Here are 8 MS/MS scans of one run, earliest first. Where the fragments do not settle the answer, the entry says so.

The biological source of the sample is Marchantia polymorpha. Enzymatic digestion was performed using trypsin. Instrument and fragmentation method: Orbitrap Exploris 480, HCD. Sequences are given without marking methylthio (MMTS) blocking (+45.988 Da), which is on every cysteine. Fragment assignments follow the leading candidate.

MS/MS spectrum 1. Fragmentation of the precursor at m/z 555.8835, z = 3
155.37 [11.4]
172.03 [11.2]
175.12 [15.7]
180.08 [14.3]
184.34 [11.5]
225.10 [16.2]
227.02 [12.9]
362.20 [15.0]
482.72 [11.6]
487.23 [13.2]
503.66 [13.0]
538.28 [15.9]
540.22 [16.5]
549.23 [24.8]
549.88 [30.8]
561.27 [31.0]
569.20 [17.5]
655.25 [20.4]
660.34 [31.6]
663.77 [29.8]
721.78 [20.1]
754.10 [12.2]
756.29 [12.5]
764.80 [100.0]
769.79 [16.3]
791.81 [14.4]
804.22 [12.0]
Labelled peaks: [(175.12, "y1"), (225.10, "b2"), (487.23, "y4-NH3"), (503.66, "b9^2"), (549.23, "y10^2"), (549.88, "parent-H2O^3"), (561.27, "y5"), (569.20, "b5"), (655.25, "y12-NH3^2"), (660.34, "y6"), (663.77, "y12^2"), (764.80, "y14^2")]
Top hit: HSDNDENGDVGNQSR plus a sodium ion in place of a proton (+21.982 Da), site not determined
Conf.: probable, 90%
From protein: dynamin GTPase (AXG93_1838s1110, A0A176WGT2)
Position in protein: 921-935
Species: Marchantia polymorpha
Neutral mass: 1664.629 Da

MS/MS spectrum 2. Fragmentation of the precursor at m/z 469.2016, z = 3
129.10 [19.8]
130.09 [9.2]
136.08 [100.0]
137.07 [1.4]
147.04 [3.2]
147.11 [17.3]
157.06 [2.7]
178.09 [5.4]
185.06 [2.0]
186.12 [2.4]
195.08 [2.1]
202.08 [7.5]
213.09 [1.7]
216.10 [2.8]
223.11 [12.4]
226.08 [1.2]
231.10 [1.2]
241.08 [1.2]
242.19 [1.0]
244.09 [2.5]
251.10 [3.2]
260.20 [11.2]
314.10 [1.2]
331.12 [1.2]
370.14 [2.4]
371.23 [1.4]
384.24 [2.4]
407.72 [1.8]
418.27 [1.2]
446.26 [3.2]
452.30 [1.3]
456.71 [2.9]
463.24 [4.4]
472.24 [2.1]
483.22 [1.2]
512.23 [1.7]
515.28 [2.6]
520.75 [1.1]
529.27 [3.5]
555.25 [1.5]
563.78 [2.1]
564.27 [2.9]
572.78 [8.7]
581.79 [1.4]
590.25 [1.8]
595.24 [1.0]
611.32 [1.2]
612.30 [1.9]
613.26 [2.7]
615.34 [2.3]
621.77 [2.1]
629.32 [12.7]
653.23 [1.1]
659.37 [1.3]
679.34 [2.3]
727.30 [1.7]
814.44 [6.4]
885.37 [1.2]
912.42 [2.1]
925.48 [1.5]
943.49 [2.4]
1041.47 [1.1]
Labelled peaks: [(129.10, "y1-H2O"), (130.09, "y1-NH3"), (136.08, "imm(Y)"), (147.11, "y1"), (186.12, "internal GK"), (202.08, "internal SN"), (216.10, "internal NE-CO"), (223.11, "a2"), (226.08, "internal NE-H2O"), (242.19, "y2-H2O"), (244.09, "internal NE"), (251.10, "b2"), (260.20, "y2"), (331.12, "internal SNE"), (371.23, "y3-H2O"), (407.72, "y8-H3PO4^2"), (446.26, "y4"), (456.71, "y8^2"), (472.24, "y9-H3PO4^2"), (512.23, "y9-H2O^2"), (515.28, "y5-H3PO4"), (529.27, "y10-H3PO4^2"), (572.78, "y11-H3PO4^2"), (595.24, "y5-H2O"), (613.26, "y5"), (621.77, "y11^2"), (629.32, "y6-H3PO4"), (727.30, "y6"), (814.44, "y8-H3PO4"), (912.42, "y8"), (943.49, "y9-H3PO4")]
Top hit: YSNEGKNS(ph)GELK
Conf.: confident, 99%
Neutral mass: 1404.583 Da
Residues the ladder does not order: N3-E4, G5-K6, G9-E10

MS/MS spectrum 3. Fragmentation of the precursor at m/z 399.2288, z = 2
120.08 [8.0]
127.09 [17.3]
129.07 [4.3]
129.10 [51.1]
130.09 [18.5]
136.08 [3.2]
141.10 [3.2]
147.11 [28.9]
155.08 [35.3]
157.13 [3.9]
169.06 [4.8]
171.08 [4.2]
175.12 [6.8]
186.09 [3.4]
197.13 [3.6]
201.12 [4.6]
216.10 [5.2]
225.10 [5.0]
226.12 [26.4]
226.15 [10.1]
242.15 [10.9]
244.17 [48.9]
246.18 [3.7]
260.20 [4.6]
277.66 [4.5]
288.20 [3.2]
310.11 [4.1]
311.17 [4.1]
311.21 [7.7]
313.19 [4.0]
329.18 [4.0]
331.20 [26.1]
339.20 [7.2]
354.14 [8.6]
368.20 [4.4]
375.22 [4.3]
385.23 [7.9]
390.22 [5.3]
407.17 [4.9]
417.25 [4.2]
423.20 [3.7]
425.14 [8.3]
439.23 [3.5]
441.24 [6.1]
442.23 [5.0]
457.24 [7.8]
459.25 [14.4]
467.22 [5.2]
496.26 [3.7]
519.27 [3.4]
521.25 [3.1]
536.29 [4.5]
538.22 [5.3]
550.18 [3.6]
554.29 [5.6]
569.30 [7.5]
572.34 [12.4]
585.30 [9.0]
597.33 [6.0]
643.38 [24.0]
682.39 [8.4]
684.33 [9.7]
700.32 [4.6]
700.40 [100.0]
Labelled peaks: [(127.09, "a2"), (129.07, "internal GA"), (129.10, "y1-H2O"), (130.09, "y1-NH3"), (147.11, "y1"), (155.08, "b2"), (216.10, "internal QS"), (226.12, "b3"), (226.15, "y2-H2O"), (242.15, "internal IQ"), (244.17, "y2"), (311.17, "internal IQS-H2O"), (311.21, "a4"), (313.19, "y3-H2O"), (329.18, "internal IQS"), (331.20, "y3"), (339.20, "b4"), (390.22, "parent-H2O^2"), (441.24, "y4-H2O"), (442.23, "y4-NH3"), (459.25, "y4"), (536.29, "b6-H2O"), (554.29, "b6"), (572.34, "y5"), (643.38, "y6"), (682.39, "y7-H2O"), (700.40, "y7")]
Top hit: PGAIQSPK
Conf.: confident, 99%
From protein: DNA topoisomerase I (AXG93_1247s1150, A0A176WPS1)
Position in protein: 326-333
Species: Marchantia polymorpha
Neutral mass: 796.443 Da
Residues the ladder does not order: none

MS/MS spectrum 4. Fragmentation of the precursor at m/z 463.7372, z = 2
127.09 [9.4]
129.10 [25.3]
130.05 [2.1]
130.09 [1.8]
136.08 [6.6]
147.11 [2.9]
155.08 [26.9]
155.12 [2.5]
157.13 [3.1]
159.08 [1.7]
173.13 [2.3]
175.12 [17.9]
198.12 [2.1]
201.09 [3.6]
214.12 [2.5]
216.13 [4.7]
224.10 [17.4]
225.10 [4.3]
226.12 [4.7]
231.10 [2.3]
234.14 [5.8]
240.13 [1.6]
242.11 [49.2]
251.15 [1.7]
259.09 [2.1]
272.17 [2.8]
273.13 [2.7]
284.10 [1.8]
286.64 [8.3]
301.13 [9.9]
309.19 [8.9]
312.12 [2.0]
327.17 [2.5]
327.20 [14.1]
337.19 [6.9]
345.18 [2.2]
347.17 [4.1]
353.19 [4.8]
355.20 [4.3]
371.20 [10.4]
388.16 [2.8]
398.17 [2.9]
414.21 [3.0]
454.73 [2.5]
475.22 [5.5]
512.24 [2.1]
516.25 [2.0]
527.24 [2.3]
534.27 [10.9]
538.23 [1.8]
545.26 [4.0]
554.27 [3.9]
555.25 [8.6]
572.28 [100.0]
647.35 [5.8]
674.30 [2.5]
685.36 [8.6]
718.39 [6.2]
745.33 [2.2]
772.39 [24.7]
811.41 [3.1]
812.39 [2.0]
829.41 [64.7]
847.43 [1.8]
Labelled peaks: [(127.09, "a2"), (155.08, "b2"), (175.12, "y1"), (198.12, "internal PQ-CO"), (214.12, "a3"), (224.10, "b3-H2O"), (226.12, "internal PQ"), (242.11, "b3"), (286.64, "y5^2"), (327.20, "a4"), (337.19, "b4-H2O"), (347.17, "y3"), (355.20, "b4"), (398.17, "internal PQGD"), (454.73, "parent-H2O^2"), (475.22, "y4"), (554.27, "y5-H2O"), (555.25, "y5-NH3"), (572.28, "y5"), (685.36, "y6"), (772.39, "y7"), (811.41, "y8-H2O"), (812.39, "y8-NH3"), (829.41, "y8")]
Top hit: PGSLPQGDR
Conf.: confident, 99%
Neutral mass: 925.460 Da
Residues the ladder does not order: G7-D8

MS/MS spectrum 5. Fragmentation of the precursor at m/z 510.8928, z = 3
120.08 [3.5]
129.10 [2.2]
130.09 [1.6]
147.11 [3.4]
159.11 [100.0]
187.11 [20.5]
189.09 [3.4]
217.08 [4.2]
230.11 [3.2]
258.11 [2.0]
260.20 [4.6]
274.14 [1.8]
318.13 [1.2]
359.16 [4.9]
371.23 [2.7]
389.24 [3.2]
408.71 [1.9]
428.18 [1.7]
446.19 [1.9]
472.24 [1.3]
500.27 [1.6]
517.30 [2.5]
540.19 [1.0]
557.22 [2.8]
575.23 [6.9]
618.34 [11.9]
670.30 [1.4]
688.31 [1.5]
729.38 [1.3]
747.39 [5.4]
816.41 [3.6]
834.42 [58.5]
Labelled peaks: [(120.08, "imm(F)")]
Top hit: FDQAANSSSHSHSR
Conf.: unlikely, 35%
Neutral mass: 1529.657 Da

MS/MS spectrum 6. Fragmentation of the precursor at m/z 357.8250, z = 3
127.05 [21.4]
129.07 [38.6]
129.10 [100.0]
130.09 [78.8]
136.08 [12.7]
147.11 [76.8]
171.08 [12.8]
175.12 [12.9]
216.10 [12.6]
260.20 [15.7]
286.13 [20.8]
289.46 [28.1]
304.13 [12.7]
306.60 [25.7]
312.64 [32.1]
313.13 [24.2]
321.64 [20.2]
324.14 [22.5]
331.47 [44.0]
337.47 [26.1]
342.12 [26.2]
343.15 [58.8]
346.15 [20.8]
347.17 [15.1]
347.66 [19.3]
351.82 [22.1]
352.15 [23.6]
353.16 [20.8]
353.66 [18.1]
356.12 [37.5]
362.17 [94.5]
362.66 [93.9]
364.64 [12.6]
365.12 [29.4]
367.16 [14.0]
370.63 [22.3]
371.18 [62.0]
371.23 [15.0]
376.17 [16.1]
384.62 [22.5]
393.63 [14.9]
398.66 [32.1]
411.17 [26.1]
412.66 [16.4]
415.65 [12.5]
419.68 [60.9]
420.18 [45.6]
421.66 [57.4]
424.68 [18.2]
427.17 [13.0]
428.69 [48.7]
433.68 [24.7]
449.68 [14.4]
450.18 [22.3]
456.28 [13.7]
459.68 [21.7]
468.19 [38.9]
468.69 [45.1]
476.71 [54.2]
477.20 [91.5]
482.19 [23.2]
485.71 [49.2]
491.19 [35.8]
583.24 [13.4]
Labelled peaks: [(129.10, "y1-H2O"), (130.09, "y1-NH3"), (147.11, "y1"), (216.10, "b2"), (260.20, "y2"), (286.13, "y7^3"), (312.64, "y5-H2O^2"), (313.13, "y5-NH3^2"), (321.64, "y5^2"), (324.14, "y8^3"), (351.82, "parent-H2O^3"), (352.15, "parent-H2O^3 M+1"), (362.17, "y6-H2O^2"), (362.66, "y6-NH3^2"), (371.18, "y6^2"), (371.23, "y3-NH3"), (419.68, "y7-H2O^2"), (420.18, "y7-NH3^2"), (428.69, "y7^2"), (476.71, "y8-H2O^2"), (477.20, "y8-NH3^2"), (485.71, "y8^2")]
Top hit: TNDVSEQIK + a calcium ion in place of two protons (+37.947 Da) (site open)
Conf.: probable, 90%
From protein: Uncharacterized protein (AXG93_773s1860, A0A176WCI0)
Position in protein: 4-12
Species: Marchantia polymorpha
Neutral mass: 1070.453 Da

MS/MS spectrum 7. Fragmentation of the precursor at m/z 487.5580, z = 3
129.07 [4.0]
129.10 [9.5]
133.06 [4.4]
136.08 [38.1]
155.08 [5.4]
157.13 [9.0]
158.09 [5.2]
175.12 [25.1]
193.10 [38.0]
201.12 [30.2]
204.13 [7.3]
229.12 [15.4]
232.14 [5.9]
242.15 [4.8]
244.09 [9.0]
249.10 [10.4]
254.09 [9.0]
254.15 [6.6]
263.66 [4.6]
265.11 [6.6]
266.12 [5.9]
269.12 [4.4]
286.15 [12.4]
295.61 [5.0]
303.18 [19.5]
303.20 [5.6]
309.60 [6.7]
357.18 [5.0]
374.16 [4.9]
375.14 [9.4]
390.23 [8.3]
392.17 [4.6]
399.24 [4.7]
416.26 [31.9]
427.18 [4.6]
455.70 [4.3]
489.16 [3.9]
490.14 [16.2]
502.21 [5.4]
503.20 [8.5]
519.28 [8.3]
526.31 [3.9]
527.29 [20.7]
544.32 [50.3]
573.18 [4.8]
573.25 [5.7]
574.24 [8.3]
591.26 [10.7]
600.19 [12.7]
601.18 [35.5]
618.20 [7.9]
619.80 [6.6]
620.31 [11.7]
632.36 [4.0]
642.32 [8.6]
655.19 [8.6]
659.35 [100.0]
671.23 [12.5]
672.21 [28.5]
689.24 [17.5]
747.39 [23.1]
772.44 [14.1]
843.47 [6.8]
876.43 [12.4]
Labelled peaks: [(158.09, "y1-NH3"), (175.12, "y1"), (201.12, "internal LD-CO"), (229.12, "internal LD"), (242.15, "internal QL"), (244.09, "internal DQ"), (249.10, "b2-NH3"), (266.12, "b2"), (286.15, "y2-NH3"), (303.18, "y2"), (309.60, "b5^2"), (357.18, "internal LDQ"), (392.17, "b4-H3PO4"), (399.24, "y3-NH3"), (416.26, "y3"), (490.14, "b4"), (526.31, "y4-H2O"), (527.29, "y4-NH3"), (544.32, "y4"), (591.26, "b6-H3PO4"), (600.19, "b5-H2O"), (601.18, "b5-NH3"), (618.20, "b5"), (642.32, "y5-NH3"), (659.35, "y5"), (671.23, "b6-H2O"), (672.21, "b6-NH3"), (689.24, "b6"), (772.44, "y6"), (843.47, "y7")]
Top hit: QHS(ph)GQALDQLQR
Conf.: confident, 99%
From protein: Zinc-ribbon domain-containing protein (Mp_1g20340, A0AAF6AS88)
Position in protein: 319-330
Species: Marchantia polymorpha
Neutral mass: 1459.652 Da
Residues the ladder does not order: Q1-H2, S3-G4

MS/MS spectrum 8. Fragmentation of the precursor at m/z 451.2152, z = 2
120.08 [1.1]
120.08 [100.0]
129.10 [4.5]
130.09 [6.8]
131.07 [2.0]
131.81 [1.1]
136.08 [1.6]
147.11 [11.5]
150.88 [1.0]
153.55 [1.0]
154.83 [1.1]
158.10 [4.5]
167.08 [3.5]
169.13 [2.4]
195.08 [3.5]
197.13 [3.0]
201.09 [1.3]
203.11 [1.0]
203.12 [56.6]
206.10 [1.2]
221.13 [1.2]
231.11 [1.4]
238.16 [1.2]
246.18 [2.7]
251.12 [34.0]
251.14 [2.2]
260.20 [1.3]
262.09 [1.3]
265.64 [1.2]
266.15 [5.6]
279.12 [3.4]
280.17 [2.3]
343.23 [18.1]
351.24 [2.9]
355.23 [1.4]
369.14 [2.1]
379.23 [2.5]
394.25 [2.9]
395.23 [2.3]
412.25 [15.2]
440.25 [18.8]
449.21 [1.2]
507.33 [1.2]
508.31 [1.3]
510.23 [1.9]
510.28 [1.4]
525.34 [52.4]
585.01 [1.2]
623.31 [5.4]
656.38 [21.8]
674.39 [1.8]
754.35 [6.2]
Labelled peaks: [(120.08, "imm(F)"), (129.10, "y1-H2O"), (130.09, "y1-NH3"), (147.11, "y1"), (169.13, "internal PV-CO"), (197.13, "internal PV"), (246.18, "y2"), (251.12, "a2"), (279.12, "b2"), (343.23, "y3"), (412.25, "y4-H3PO4"), (510.23, "y4"), (525.34, "y5-H3PO4"), (623.31, "y5"), (656.38, "y6-H3PO4"), (754.35, "y6")]
Top hit: FMLS(ph)PVK
Conf.: confident, 99%
Neutral mass: 900.416 Da
Residues the ladder does not order: none